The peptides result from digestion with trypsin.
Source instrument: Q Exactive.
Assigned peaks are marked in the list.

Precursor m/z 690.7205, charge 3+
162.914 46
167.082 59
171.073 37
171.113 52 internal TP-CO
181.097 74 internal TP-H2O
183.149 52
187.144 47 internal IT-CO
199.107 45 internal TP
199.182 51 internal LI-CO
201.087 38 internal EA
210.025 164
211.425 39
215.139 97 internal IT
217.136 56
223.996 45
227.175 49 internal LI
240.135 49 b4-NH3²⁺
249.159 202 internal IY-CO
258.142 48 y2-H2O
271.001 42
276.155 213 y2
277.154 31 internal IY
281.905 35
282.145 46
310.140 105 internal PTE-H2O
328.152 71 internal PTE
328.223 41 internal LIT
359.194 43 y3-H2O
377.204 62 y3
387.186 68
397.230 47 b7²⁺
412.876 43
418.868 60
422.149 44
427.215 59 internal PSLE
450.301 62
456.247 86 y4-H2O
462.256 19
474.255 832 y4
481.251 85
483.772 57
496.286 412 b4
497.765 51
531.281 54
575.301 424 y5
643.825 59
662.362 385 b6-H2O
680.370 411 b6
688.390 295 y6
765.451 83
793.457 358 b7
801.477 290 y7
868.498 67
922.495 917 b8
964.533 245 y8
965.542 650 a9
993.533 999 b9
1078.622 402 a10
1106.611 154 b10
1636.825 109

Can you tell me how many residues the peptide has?
Residues: 18.

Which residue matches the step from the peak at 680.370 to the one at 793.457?
gap=113.087; residue=leucine or isoleucine (L/I); residue mass=113.084

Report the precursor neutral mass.
The neutral mass is 2069.140 Da, from (m/z − 1.00728) × 3.

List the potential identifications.
1) REPLPSLEAIYLITPTEK: 99%

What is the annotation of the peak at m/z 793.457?
The peak at m/z 793.457 comes from b7, that is, the first 7 residues (REPLPSL), charge 1+.

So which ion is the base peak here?
The peak at m/z 993.533 is b9: the first 9 residues (REPLPSLEA), charge 1+.

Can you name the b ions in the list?
b4, b6, b7, b8, b9 and b10.